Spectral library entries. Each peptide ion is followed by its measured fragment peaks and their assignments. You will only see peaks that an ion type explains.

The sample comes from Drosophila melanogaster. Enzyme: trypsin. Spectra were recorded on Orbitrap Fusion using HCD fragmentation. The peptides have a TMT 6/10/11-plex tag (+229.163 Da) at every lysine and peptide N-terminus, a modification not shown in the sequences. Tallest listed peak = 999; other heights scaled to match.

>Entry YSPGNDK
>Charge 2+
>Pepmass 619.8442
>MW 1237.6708
peak_mz  Height  Ion
863.411  233  b6
846.453  355  y6
829.431  12  y6-NH3
828.442  29  y6-H2O
759.421  615  y5
748.384  49  b5
742.391  12  y5-NH3
741.411  18  y5-H2O
720.388  18  a5
662.368  113  y4
634.341  29  b4
610.838  54  parent-H2O++
605.345  73  y3
588.319  14  y3-NH3
491.303  80  y2
480.266  414  b2
462.255  30  b2-H2O
452.271  153  a2
423.730  13  y6++
393.234  413  b1
384.152  53  int PGND
380.214  30  y5++
376.276  562  y1
365.239  233  a1
269.125  14  int PGN
230.170  999  tag ion
END
Conf.: confident

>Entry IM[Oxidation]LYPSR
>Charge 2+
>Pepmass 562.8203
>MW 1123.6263
peak_mz  Height  Ion
886.524  23  b6-CH4SO
766.437  34  b4
718.389  120  y6-CH4SO
702.440  126  b4-CH4SO
635.352  33  y5
603.374  47  b3
575.380  17  a3
553.816  12  parent-H2O++
539.376  101  b3-CH4SO
530.822  999  parent-CH4SO++
522.268  24  y4
505.241  20  y4-NH3
490.290  32  b2
426.292  46  b2-CH4SO
359.204  31  y3
343.254  74  b1
342.177  96  y3-NH3
315.259  200  a1
245.125  25  y2-NH3
230.170  222  tag ion
175.119  112  y1
158.093  14  y1-NH3
136.076  44  imm. Y
END
Conf.: confident

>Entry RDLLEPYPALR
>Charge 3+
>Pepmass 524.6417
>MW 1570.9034
peak_mz  Height  Ion
1116.623  67  b7
1088.627  59  a7
1071.617  73  y9
856.507  216  b5
845.450  101  y7
839.481  169  b5-NH3
828.512  105  a5
827.440  69  y7-H2O
727.465  92  b4
716.407  999  y6
710.438  210  b4-NH3
699.470  54  a4
699.377  57  y6-NH3
642.860  193  b9++
619.355  185  y5
614.381  53  b3
607.341  95  b8++
597.354  350  b3-NH3
558.815  332  b7++
501.298  58  b2
484.271  218  b2-NH3
477.283  453  b6++
456.292  873  y4
439.265  174  y4-NH3
428.757  629  b5++
364.236  155  b4++
359.239  73  y3
307.694  133  b3++
288.202  83  y2
282.180  55  int PAL
271.176  97  y2-NH3
261.123  84  int PY
251.152  452  b2++
233.128  188  int PY-CO
230.170  166  tag ion
228.650  79  y4++
175.119  479  y1
169.097  83  int PA
158.092  83  y1-NH3
136.076  152  imm. Y
END
Conf.: confident

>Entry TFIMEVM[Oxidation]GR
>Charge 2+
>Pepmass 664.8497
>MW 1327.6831
peak_mz  Height  Ion
950.522  44  b6
934.482  115  y8-CH4SO
922.528  103  a6
851.454  207  b5
823.457  47  a5
787.413  59  y7-CH4SO
722.411  128  b4
674.329  59  y6-CH4SO
632.850  999  parent-CH4SO++
591.370  162  b3
563.375  79  a3
478.286  114  b2
450.292  56  a2
414.246  66  y4-CH4SO
331.218  107  b1
303.223  54  a1
232.140  54  y2
230.170  650  tag ion
175.119  143  y1
158.093  51  y1-NH3
120.081  110  imm. F
END
Conf.: confident

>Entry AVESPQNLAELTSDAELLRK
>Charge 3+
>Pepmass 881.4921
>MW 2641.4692
peak_mz  Height  Ion
1574.896  184  y12
1503.858  154  y11
1374.816  172  y10
1268.669  117  b10
1261.732  323  y9
1160.684  231  y8
1139.627  88  b9
1122.109  54  y18++
1073.652  96  y7
1068.589  128  b8
1057.584  102  y17++
1014.071  182  y16++
958.625  363  y6
955.505  408  b7
941.599  68  y6-NH3
927.510  66  a7
875.826  143  parent-NH3+++
875.494  69  parent-H2O+++
844.493  53  y13++
841.462  353  b6
813.467  58  a6
787.951  101  y12++
758.545  96  y4
752.433  62  y11++
741.519  80  y4-NH3
687.912  132  y10++
631.370  60  y9++
628.435  92  y3-NH3
616.351  999  b4
598.340  161  b4-H2O
588.356  120  a4
529.318  615  b3
515.350  83  y2-NH3
501.324  101  a3
479.816  593  y6++
453.245  63  int PQNL
427.194  53  int SPQN
400.276  342  b2
379.776  124  y4++
376.276  377  y1
372.281  128  a2
340.161  242  int PQN
301.207  428  b1
273.212  169  a1
230.170  777  tag ion
226.119  197  int PQ
201.087  50  int AE
END
Conf.: fairly confident